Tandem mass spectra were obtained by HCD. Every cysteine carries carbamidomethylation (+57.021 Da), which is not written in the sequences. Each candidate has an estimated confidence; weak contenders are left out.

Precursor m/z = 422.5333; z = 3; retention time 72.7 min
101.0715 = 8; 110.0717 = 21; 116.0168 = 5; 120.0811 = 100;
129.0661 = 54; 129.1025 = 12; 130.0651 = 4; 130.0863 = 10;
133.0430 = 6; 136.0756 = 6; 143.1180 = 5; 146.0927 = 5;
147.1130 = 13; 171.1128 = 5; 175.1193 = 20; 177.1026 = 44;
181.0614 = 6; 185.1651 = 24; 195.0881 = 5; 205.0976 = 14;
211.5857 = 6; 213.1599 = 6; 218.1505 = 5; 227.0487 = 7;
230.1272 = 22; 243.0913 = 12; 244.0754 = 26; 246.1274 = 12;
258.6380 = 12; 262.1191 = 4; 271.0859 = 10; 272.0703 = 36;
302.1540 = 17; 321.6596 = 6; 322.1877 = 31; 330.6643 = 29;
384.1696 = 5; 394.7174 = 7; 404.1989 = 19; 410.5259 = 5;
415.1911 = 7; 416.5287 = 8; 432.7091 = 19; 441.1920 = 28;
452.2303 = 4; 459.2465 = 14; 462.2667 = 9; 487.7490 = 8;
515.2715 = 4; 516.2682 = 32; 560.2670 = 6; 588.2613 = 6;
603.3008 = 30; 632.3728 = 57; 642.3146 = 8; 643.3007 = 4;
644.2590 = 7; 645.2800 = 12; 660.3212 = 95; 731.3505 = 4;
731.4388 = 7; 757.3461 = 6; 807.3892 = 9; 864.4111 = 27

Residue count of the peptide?
Length: 11 residues.

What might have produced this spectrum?
QCLGFGSGHFR (confidence 99%)

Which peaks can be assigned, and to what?
175.1193: y1 +R; 322.1877: y2 +F; 459.2465: y3 +H; 230.1272: y3^2; 516.2682: y4 +G; 258.6380: y4^2; 603.3008: y5 +S; 302.1540: y5^2; 660.3212: y6 +G; 330.6643: y6^2; 807.3892: y7 +F; 404.1989: y7^2; 864.4111: y8 +G; 432.7091: y8^2; 642.3146: y6-H2O; 643.3007: y6-NH3; 321.6596: y6-H2O^2; 560.2670: y10-H2O^2; 271.0859: b2-H2O; 272.0703: b2-NH3; 384.1696: b3-H2O; 441.1920: b4-H2O; 588.2613: b5-H2O; 645.2800: b6-H2O; 101.0715: a1; 416.5287: prec-H2O^3; 143.1180: LG-CO internal; 171.1128: LG internal; 177.1026: GF-CO internal; 195.0881: GH internal; 205.0976: GF internal; 262.1191: GFG internal; 110.0717: immonium H; 120.0811: immonium F; 133.0430: immonium C(cam)

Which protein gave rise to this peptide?
Fibronectin (FN1, P02751), residues 2325 to 2335.

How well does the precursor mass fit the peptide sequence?
Calculation gives m/z 422.5330, hence an error of +0.7 ppm.